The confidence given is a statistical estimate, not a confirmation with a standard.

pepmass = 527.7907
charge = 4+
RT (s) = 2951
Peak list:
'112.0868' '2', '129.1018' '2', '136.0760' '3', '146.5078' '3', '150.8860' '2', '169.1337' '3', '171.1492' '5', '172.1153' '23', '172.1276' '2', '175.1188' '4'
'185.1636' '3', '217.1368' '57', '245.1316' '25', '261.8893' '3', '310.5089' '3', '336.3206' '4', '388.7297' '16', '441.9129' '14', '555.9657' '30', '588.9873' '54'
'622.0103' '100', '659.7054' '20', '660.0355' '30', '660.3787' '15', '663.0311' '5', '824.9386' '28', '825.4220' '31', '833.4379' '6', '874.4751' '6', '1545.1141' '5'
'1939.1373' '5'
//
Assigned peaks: {"175.12": "y1 +R", "388.73": "y6^2+", "441.91": "y10^3+", "833.44": "y14^2+", "555.97": "y14^3+", "588.99": "y15^3+ +V", "622.01": "y16^3+ +V", "659.71": "y17^3+ +L", "245.13": "b2 +ML", "824.94": "y14-17^2+", "217.14": "a2", "112.09": "imm. R-17", "136.08": "imm. Y", "660.04": "y17^3+ M+1"}
What it could be:
1. MLVVGGIDRVYEIGRQFR (prob. 0.90)
Precursor mass error: -1.1 ppm
Explained intensity: 76%
Protein: Lysine--tRNA ligase (KARS1, Q15046)
Species: Homo sapiens
Measured neutral mass: 2107.134 Da
Stretches of unproven order: G5-D8, R9-E12, I13-F17

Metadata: organism=Homo sapiens. Peptides were generated by digestion with trypsin. Peptide fragmentation: HCD.